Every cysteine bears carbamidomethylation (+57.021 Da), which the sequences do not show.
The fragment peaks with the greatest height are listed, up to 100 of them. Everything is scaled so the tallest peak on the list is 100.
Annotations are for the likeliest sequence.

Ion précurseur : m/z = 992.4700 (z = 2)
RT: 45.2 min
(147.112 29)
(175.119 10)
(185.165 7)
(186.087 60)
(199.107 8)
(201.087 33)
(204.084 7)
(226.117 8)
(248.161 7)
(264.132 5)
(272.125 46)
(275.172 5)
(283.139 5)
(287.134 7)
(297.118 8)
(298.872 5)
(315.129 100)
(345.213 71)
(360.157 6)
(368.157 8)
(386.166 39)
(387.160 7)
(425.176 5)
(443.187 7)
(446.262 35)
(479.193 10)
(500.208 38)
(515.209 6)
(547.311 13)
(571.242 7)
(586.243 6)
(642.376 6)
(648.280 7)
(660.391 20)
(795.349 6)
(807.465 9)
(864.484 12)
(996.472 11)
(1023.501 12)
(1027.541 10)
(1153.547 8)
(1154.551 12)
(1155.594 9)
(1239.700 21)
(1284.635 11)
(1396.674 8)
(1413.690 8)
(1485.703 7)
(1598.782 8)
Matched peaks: 147.11: y1 +K, 248.16: y2 +T, 345.21: y3 +P, 446.26: y4 +T, 547.31: y5 +T, 660.39: y6 +L, 807.47: y7 +F, 864.48: y8 +G, 1027.54: y9 +Y, 1155.59: y10 +Q, 1284.64: y11 +E, 1413.69: y12 +E, 1598.78: y15 +GGA, 186.09: b2 +[Carbamyl]-AA, 315.13: b3 +E, 386.17: b4 +A, 443.19: b5 +G, 500.21: b6 +G, 571.24: b7 +A, 642.38: y6-H2O, 1396.67: y12-NH3, 297.12: b3-H2O, 368.16: b4-H2O, 425.18: b5-H2O, 287.13: a3, 199.11: int(TP), 201.09: int(AE), 272.13: int(AEA)
Possible peptides: {"[Carbamyl]-AAEAGGAEEQYGFLTTPTK": 0.99}
Chemical formula: C86H130N22O32; Monoisotopic mass: 1982.9222 Da; Precursor mass error: +1.7 ppm; Share of listed intensity explained: 78%; Species: Homo sapiens; Measured neutral mass: 1982.925 Da; Residues the ladder does not order: A1-A2

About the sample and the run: The sample material stems from Homo sapiens. Sample conditions: material: lung tissue; clinical group: lung squamous cell carcinoma tumor; method: label-free LC-MS/MS, Q Exactive, basic reversed-phase fractionation; fraction: bRPLC fraction 09. Protein digestion was performed with trypsin. MS/MS fragmentation: HCD.